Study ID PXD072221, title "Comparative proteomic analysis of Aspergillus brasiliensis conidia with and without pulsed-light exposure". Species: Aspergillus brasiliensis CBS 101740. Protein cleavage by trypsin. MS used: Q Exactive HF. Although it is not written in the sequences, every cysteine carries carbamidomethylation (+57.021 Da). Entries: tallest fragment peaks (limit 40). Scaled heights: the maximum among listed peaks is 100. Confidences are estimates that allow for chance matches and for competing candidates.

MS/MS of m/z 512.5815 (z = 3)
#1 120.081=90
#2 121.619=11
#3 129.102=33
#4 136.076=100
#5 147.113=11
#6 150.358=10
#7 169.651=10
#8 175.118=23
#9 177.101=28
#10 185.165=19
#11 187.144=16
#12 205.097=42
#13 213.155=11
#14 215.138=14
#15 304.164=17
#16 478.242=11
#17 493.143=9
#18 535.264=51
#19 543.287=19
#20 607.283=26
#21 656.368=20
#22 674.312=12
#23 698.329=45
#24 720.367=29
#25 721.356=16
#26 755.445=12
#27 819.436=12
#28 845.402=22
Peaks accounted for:
y1	175.118
y4	535.264
y5	698.329
y6	845.402
b6-NH3	674.312
imm F	120.081
imm Y	136.076
Matches: {"KDGVYQFYSLCR": 0.90}
Modified residues: only the fixed ones | Molecular formula: C69H102N18O20S | Explained intensity: 48% | From protein: Nephrocystin 3-like N-terminal domain-containing protein (ASPBRDRAFT_162737, A0A1L9U5M6) | Position in protein: 1650-1661 | Taxon: Aspergillus brasiliensis | Precursor neutral mass: 1534.723 Da